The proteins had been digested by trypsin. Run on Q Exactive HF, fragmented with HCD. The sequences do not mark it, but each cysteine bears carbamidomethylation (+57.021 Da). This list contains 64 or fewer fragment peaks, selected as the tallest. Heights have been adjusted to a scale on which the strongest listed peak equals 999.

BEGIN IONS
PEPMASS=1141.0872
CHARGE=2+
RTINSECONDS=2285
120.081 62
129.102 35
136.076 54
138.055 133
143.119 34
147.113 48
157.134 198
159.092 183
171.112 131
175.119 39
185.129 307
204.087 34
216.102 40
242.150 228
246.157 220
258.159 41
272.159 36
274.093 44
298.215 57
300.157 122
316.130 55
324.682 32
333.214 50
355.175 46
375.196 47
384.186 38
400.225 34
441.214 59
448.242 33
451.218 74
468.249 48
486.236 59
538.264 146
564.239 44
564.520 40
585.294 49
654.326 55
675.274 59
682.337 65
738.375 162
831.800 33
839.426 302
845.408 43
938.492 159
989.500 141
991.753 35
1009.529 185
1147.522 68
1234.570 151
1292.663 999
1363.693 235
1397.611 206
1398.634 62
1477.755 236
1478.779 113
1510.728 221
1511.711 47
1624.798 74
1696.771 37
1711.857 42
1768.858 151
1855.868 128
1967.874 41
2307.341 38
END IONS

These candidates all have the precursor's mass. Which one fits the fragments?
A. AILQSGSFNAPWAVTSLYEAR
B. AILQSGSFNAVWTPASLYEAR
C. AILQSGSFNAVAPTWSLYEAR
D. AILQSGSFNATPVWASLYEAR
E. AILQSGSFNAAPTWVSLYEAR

Option: A; peptide: AILQSGSFNAPWAVTSLYEAR.

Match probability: 99%
Annotation: 120.081 Imm-F; 136.076 Imm-Y; 157.134 a(2); 159.092 Imm-W; 175.119 y(1); 185.129 b(2); 242.150 LQ internal; 246.157 y(2); 272.159 AVT internal; 298.215 b(3); 355.175 APW internal; 375.196 y(3); 538.264 y(4); 738.375 y(6); 839.426 y(7); 938.492 y(8); 989.500 b(10); 1009.529 y(9); 1292.663 y(11); 1363.693 y(12); 1477.755 y(13); 1624.798 y(14); 1711.857 y(15); 1768.858 y(16); 1855.868 y(17)
Apparently also in the isolation window: GLEWVSVIYSGGSTYYADSVK (2+), giving 147.113 y(1); 171.112 b(2); 300.157 b(3); 333.214 y(3); 448.242 y(4); 486.236 b(4); 682.337 y(6); 845.408 y(7); 1147.522 y(11)